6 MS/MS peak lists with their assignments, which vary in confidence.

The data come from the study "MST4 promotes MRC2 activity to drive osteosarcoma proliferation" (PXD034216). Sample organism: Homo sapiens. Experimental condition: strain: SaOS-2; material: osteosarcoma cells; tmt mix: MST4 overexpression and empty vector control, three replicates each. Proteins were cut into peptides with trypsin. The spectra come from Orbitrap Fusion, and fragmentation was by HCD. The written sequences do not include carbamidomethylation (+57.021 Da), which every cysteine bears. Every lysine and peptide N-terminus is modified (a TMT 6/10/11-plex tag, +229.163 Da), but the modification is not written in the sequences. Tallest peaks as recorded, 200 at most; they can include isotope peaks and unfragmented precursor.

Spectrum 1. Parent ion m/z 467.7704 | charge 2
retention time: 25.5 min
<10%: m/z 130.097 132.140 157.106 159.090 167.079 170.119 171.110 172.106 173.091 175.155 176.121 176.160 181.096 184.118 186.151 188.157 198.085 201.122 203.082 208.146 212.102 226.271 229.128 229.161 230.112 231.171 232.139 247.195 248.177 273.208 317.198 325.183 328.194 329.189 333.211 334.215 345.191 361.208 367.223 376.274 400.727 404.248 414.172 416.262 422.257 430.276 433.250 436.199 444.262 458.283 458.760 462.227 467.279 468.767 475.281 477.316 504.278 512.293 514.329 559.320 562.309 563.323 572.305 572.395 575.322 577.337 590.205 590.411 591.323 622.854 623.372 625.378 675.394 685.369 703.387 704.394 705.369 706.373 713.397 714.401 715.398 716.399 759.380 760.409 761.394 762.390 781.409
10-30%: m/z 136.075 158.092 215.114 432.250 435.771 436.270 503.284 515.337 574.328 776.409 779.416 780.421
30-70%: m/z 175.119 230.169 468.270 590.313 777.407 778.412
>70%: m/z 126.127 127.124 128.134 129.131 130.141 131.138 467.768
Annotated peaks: 175.119: y1 +R, 232.139: y2 +G, 574.328: y6, 361.208: b1 +M, 432.250: b2 +A, 503.284: b3 +A, 590.313: b4 +S, 703.387: b5 +L, 760.409: b6 +G, 157.106: y1-H2O, 158.092: y1-NH3, 215.114: y2-NH3, 328.194: y3-NH3, 572.305: b4-H2O, 333.211: a1, 404.248: a2, 475.281: a3, 458.760: precursor-H2O²⁺, 467.768: precursor²⁺, 212.102: int(AAS-H2O), 230.112: int(AAS), 230.169: whole tag, 126.127: reporter ion, 127.124: reporter ion, 128.134: reporter ion, 129.131: reporter ion, 130.141: reporter ion, 131.138: reporter ion, 132.140: reporter ion iso1, 176.121: y1 iso1, 231.171: whole tag iso1, 334.215: a1 iso1, 433.250: b2 iso1, 468.270: precursor²⁺ iso1, 704.394: b5 iso1
Interpretation: MAASLGR
How sure: likely
Measured neutral mass: 933.526 Da

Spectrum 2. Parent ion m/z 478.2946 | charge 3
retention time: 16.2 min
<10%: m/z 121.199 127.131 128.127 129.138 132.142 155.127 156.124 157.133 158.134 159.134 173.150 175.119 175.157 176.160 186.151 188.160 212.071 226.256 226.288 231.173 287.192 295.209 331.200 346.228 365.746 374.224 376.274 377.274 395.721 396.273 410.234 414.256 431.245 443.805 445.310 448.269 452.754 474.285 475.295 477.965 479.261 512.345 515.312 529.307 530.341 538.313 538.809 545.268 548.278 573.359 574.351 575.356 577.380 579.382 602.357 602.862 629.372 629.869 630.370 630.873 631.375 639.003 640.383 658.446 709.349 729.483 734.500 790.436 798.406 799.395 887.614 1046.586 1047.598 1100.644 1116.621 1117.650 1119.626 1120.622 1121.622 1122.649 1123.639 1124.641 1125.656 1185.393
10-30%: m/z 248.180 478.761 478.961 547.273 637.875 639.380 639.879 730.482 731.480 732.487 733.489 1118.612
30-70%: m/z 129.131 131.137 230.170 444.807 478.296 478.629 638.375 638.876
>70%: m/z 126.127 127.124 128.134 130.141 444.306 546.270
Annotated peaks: 376.274: y1 +K, 887.614: y4 +PGK, 444.306: y4²⁺, 530.341: y6²⁺ +GD, 287.192: b1 +G, 374.224: b2 +S, 431.245: b3 +G, 546.270: b4 +D, 529.307: b7²⁺ +PGK, 346.228: a2, 478.296: precursor³⁺, 230.170: whole tag, 126.127: reporter ion, 127.124: reporter ion, 127.131: reporter ion, 128.127: reporter ion, 128.134: reporter ion, 129.131: reporter ion, 129.138: reporter ion, 130.141: reporter ion, 131.137: reporter ion, 132.142: reporter ion iso1, 231.173: whole tag iso1, 377.274: y1 iso1, 444.807: y4²⁺ iso1, 445.310: y4²⁺ iso2, 478.629: precursor³⁺ iso1, 478.961: precursor³⁺ iso2, 547.273: b4 iso1, 548.278: b4 iso2
Interpretation: GSGDPGKK
How sure: toss-up
Measured neutral mass: 1431.862 Da

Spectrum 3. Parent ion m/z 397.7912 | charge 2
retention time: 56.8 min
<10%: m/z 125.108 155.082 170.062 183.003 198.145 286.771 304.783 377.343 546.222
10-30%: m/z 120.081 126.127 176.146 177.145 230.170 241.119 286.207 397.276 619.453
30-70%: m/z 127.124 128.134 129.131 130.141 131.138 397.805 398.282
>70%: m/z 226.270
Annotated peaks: none made
Interpretation: no confident match
Measured neutral mass: 793.568 Da

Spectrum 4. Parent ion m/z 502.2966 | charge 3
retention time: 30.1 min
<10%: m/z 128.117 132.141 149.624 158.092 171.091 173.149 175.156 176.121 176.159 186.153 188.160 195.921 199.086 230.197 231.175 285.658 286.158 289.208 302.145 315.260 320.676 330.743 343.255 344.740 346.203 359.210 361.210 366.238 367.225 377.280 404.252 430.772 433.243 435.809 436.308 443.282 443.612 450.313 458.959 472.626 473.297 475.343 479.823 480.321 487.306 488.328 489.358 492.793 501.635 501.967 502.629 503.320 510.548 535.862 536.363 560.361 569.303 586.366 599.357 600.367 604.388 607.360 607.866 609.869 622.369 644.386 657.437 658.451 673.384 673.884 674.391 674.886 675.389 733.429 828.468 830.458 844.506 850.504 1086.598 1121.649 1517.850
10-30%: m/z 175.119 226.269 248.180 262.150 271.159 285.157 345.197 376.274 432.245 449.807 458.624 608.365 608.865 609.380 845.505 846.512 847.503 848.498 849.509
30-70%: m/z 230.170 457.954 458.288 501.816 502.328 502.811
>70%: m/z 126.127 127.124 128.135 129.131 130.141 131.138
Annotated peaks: none made
Interpretation: no peptide assigned
Measured neutral mass: 1503.868 Da

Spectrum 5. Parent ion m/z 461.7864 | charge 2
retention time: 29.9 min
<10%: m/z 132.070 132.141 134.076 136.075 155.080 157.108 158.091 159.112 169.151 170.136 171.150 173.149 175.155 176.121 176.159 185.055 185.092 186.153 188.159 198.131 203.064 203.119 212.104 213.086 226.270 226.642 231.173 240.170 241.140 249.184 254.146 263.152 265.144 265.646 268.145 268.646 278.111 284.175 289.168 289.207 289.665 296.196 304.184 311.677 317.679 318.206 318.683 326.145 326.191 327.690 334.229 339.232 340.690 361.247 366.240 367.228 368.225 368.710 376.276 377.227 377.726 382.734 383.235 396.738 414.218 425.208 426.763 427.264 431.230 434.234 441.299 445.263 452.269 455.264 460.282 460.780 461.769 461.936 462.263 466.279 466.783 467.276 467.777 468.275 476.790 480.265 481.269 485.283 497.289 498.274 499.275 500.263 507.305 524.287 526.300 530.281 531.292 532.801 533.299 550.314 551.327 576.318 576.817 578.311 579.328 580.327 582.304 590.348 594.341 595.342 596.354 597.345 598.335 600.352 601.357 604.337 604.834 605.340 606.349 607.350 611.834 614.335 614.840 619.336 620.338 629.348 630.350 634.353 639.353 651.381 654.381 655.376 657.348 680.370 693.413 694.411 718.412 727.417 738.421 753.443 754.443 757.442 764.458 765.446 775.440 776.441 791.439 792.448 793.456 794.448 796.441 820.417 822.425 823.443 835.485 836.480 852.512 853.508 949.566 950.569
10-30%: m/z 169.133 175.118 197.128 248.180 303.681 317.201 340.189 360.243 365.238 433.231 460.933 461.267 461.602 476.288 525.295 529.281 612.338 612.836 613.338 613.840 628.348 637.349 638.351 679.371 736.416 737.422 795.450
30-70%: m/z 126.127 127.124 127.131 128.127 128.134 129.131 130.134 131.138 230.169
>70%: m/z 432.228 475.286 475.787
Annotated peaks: none made
Interpretation: no reliable match
Measured neutral mass: 921.558 Da

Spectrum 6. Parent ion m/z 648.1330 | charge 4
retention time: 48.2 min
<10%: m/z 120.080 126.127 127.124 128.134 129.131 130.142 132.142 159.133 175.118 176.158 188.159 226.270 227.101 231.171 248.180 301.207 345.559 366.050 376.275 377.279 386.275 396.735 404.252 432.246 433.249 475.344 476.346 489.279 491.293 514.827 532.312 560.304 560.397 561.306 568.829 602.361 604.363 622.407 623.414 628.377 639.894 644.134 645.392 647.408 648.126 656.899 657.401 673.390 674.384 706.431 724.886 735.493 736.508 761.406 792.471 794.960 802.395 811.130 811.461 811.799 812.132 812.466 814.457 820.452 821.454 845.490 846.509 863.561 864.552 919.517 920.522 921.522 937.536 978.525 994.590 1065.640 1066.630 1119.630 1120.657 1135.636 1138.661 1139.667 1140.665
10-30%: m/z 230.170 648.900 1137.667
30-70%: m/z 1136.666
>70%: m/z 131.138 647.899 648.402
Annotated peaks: none made
Interpretation: unassigned
Measured neutral mass: 2588.503 Da